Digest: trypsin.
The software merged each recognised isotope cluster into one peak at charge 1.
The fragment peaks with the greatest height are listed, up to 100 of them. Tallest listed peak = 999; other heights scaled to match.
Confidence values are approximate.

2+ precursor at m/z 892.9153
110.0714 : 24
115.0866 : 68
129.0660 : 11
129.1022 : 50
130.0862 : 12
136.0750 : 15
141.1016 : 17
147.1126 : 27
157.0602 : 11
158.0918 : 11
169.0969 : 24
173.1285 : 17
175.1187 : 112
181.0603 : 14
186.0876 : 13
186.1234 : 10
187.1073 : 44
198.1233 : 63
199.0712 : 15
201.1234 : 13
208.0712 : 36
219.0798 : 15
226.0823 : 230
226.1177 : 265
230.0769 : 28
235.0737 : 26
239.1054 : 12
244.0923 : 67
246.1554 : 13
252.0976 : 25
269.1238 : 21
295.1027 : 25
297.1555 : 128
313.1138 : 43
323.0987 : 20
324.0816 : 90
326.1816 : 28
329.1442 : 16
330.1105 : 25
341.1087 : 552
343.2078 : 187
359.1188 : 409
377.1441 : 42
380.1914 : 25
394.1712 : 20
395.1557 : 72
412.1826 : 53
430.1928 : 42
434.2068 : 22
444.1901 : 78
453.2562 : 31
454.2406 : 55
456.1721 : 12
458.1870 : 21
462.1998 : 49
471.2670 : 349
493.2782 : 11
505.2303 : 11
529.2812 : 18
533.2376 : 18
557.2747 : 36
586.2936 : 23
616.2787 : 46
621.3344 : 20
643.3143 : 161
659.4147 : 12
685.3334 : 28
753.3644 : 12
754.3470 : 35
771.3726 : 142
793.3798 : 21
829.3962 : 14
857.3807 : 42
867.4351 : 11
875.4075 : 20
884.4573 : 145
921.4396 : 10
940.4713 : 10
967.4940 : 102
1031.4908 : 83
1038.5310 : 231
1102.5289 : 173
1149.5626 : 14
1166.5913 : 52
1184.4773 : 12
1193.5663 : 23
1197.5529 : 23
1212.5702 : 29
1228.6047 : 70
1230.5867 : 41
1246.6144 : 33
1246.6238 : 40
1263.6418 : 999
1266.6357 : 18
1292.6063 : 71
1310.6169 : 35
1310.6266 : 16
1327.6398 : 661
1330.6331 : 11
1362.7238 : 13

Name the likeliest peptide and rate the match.
ENDVPQAM[Oxidation]LQGDQPAR (confident, 99%)

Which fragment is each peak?
internal-PA-CO at 141.1016, y1-NH3 at 158.0918, internal-PA at 169.0969, y1 at 175.1187, internal-QG at 186.0876, internal-PQ-CO at 198.1233, internal-AM[Oxidation] at 219.0798, b2-H2O at 226.0823, internal-PQ at 226.1177, internal-ND at 230.0769, b2 at 244.0923, y2 at 246.1554, internal-PQA at 297.1555, y3-NH3 at 326.1816, internal-NDV at 329.1442, b3-H2O at 341.1087, y3 at 343.2078, b3 at 359.1188, internal-DQPA at 412.1826, a4 at 430.1928, internal-PQAM[Oxidation] at 444.1901, y4-H2O at 453.2562, y4-NH3 at 454.2406, b4 at 458.1870, y4 at 471.2670, internal-PQAM[Oxidation]L at 557.2747, y5 at 586.2936, y6 at 643.3143, internal-PQAM[Oxidation]LQ at 685.3334, y7-H2O at 753.3644, y7 at 771.3726, y8-NH3 at 867.4351, y8 at 884.4573, y9-CH4SO at 967.4940, y9 at 1031.4908, y10-CH4SO at 1038.5310, y10 at 1102.5289, y11-CH4SO at 1166.5913, y11-H2O at 1212.5702, y11 at 1230.5867, y12-CH4SO at 1263.6418, y12-NH3 at 1310.6169, y12 at 1327.6398

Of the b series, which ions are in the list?
b2, b3 and b4.

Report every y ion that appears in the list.
y1, y2, y3, y4, y5, y6, y7, y8, y9, y10, y11 and y12.

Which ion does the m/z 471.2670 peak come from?
At m/z 471.2670: y4, corresponding to the last 4 residues (QPAR), charge 1+.

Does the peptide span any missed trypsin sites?
Zero.